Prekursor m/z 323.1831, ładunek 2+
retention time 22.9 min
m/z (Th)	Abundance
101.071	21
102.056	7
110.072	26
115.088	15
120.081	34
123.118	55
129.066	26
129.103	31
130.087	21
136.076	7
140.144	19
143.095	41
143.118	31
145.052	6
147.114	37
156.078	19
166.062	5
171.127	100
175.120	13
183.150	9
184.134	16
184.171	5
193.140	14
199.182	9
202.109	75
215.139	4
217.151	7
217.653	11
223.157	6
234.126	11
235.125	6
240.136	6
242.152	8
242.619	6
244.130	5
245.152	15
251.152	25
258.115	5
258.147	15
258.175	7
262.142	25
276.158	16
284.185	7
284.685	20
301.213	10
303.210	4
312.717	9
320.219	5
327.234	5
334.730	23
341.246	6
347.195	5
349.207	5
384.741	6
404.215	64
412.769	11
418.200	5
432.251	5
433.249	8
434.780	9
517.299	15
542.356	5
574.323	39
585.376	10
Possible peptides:
1. AGLGAEK - 0.99
PTMs: none
Monoisotopic mass: 644.3493 Da
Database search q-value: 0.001
Taxon: Saccharomyces cerevisiae
Precursor neutral mass: 644.352 Da
Cleavage: one end was not made by the enzyme
Ions assigned: 147.114: y1, 276.158: y2, 347.195: y3, 404.215: y4, 517.299: y5, 574.323: y6, 129.066: b2, 242.152: b3, 129.103: y1-H2O, 130.087: y1-NH3, 258.147: y2-H2O, 101.071: a2, 102.056: immonium E

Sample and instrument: The sample was prepared from Saccharomyces cerevisiae. Digest: trypsin. The fragmentation method was HCD.